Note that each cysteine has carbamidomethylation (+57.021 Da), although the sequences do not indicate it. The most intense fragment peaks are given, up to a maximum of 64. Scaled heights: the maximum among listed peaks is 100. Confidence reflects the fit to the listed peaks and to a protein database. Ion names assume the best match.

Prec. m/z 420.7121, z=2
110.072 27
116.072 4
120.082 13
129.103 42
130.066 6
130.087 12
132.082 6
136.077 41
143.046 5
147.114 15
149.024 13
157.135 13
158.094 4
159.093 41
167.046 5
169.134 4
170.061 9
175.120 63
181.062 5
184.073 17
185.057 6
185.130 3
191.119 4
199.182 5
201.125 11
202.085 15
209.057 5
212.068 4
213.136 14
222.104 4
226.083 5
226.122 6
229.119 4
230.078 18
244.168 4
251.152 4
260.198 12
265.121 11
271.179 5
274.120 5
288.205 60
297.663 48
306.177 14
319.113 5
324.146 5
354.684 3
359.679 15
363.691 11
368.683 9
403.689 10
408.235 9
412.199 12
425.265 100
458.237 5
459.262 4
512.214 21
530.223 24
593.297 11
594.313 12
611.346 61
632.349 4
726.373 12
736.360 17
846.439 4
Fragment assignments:
m/z 175.120: y1 +R
m/z 288.205: y2 +L
m/z 425.265: y3 +H
m/z 611.346: y4 +W
m/z 306.177: y4(2+)
m/z 726.373: y5 +D
m/z 363.691: y5(2+)
m/z 230.078: b2 +ND
m/z 158.094: y1-17
m/z 271.179: y2-17
m/z 408.235: y3-17
m/z 297.663: y4-17(2+)
m/z 354.684: y5-18(2+)
m/z 212.068: b2-18
m/z 202.085: a2
m/z 412.199: prec-17(2+)
m/z 251.152: HL internal
m/z 324.146: WH internal
m/z 110.072: immonium H
m/z 159.093: immonium W
ID: NDWHLR
Conf.: 99%
Modifications: none; Formula: C37H53N13O10; Theoretical neutral mass: 839.4038 Da; Precursor error: +6.9 ppm; Source protein: Phosphoinositide 3-kinase regulatory subunit 4 (PIK3R4, Q99570); Location: 589-594; Species: Homo sapiens; Measured neutral mass: 839.410 Da; Order not fixed by the main ion series: none

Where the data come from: Organism: Homo sapiens. Digestion enzyme: trypsin. The fragments were produced by HCD.